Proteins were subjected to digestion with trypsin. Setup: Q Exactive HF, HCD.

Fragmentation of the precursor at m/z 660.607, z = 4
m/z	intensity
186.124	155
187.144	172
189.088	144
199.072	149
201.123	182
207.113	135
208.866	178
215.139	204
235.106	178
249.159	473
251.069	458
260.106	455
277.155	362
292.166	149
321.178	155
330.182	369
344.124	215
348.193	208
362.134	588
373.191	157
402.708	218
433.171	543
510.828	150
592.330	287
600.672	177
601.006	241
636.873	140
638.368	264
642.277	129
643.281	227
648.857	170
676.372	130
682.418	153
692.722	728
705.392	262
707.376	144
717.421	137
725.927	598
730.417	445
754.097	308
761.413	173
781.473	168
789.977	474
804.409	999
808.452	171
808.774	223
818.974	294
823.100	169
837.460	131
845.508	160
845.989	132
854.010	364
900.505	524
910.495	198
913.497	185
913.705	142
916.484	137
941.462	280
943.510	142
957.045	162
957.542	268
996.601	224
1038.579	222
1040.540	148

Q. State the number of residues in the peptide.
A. Number of residues: 23.

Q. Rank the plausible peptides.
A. ESYAIYIYKVLKQVHPDTGISSK, 99%

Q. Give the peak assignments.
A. 189.088 a2, 199.072 b2-H2O, 201.123 internal IS, 207.113 internal YA-CO, 235.106 internal YA, 249.159 internal IY-CO, 277.155 internal IY, 292.166 internal YK, 321.178 y3, 348.193 internal YAI, 362.134 b3-H2O, 402.708 y8²⁺, 433.171 b4-H2O, 592.330 y6, 600.672 y16³⁺, 601.006 y16³⁺+i, 638.368 y17³⁺, 692.722 y18³⁺, 705.392 y13²⁺, 730.417 y19³⁺, 754.097 y20³⁺, 804.409 y8, 808.452 y21³⁺, 818.974 y15²⁺, 837.460 y22³⁺, 900.505 y16²⁺, 941.462 y9, 957.045 y17²⁺, 957.542 y17²⁺+i, 1038.579 y18²⁺, 1040.540 y10

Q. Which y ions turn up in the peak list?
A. y3, y6, y8, y9, y10, y13, y15, y16, y17, y18, y19, y20, y21 and y22.

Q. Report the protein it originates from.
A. Histone H2B (pdam_00017709, A0A3M6TXL2, Pocillopora damicornis), residues 33 to 55 (not unique: other genes encoding it, 20).

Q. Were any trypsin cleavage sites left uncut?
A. Cleavage did not occur after K9 and K12; the total is 2.